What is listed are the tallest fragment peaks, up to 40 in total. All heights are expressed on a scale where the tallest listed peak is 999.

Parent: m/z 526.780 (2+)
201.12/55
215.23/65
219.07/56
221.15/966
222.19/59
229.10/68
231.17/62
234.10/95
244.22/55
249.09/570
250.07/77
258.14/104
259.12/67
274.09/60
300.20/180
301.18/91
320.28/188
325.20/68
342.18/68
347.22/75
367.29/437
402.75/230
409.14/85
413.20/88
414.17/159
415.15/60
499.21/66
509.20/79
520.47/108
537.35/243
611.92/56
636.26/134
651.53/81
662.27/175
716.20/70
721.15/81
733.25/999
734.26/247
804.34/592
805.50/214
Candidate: TFAPVQSFR - 99%
Modifications: none; Molecular formula: C49H73N13O13; Monoisotopic mass: 1051.5451 Da; Share of listed intensity explained: 71%; Cleavages seen: 5 of 8; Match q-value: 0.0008; From protein: Ribonuclease HII (rnhB, O31744); Location: 247-255; Taxon: Bacillus subtilis
Fragment assignments:
| m/z | ion |
|---|---|
| 221.15 | a2 |
| 231.17 | b2-H2O |
| 249.09 | b2 |
| 320.28 | b3 |
| 367.29 | y6++ |
| 402.75 | y7++ |
| 409.14 | y3 |
| 499.21 | b5-NH3 |
| 537.35 | y4 |
| 636.26 | y5 |
| 716.20 | y6-NH3 |
| 733.25 | y6 |
| 734.26 | y6 M+1 |
| 804.34 | y7 |
| 805.50 | y7 M+1 |

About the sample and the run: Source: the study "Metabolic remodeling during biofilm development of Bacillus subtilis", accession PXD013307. Species sampled: Bacillus subtilis subsp. subtilis NCIB 3610 = ATCC 6051 = DSM 10. Conditions of this sample: strain: NCIB 3610; material: pellicle biofilm cells; time: 28 h. Proteins were subjected to digestion with trypsin. Fragment ions were generated by HCD. The fragment scans are low resolution (about ±0.5 m/z).